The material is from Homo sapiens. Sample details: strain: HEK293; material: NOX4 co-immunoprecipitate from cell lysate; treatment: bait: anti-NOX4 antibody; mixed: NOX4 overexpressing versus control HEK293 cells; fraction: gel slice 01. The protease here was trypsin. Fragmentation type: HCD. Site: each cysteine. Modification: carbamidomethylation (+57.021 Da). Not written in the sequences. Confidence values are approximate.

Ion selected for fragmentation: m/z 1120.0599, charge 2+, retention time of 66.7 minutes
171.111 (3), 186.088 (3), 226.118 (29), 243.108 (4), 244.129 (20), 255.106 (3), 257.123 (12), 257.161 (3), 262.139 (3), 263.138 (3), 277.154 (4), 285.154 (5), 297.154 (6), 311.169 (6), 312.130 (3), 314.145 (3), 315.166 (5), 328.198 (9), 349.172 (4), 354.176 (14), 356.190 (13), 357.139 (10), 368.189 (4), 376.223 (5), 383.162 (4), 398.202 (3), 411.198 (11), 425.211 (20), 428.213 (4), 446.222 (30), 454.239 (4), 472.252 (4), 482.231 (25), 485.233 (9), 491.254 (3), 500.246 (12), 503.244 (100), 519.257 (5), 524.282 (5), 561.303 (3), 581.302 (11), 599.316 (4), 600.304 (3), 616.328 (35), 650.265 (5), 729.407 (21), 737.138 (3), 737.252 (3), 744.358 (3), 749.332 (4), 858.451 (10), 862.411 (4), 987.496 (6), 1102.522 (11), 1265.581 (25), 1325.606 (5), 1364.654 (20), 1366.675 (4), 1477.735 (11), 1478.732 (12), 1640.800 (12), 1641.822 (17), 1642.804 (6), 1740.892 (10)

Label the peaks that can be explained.
- 262.139: y2 +DK
- 349.172: y3 +S
- 446.222: y4 +P
- 503.244: y5 +G
- 616.328: y6 +L
- 729.407: y7 +L
- 858.451: y8 +E
- 987.496: y9 +Q[Deamidated]
- 1102.522: y10 +D
- 1265.581: y11 +Y
- 1364.654: y12 +V
- 1477.735: y13 +L
- 1640.800: y14 +Y
- 244.129: b3 +GSV
- 315.166: b4 +A
- 500.246: b7 +GGA
- 599.316: b8 +V
- 428.213: y4-H2O
- 485.233: y5-H2O
- 226.118: b3-H2O
- 297.154: b4-H2O
- 354.176: b5-H2O
- 411.198: b6-H2O
- 482.231: b7-H2O
- 581.302: b8-H2O
- 744.358: b9-H2O
- 472.252: a7
- 171.111: internal VA
- 186.088: internal AGG
- 257.123: internal AGGA
- 263.138: internal VY
- 277.154: internal YL
- 285.154: internal VAGG
- 357.139: internal GPSD
- 376.223: internal VYL
- 1478.732: y13 isotope

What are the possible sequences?
1. GSVAGGAVYLVYDQ[Deamidated]ELLGPSDK, 0.99

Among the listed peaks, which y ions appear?
y2, y3, y4, y5, y6, y7, y8, y9, y10, y11, y12, y13 and y14.

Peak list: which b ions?
b3, b4, b7 and b8.

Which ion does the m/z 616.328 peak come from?
m/z 616.328 is due to y6, that is, the last 6 residues (LGPSDK), charge 1+.

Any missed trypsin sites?
None present.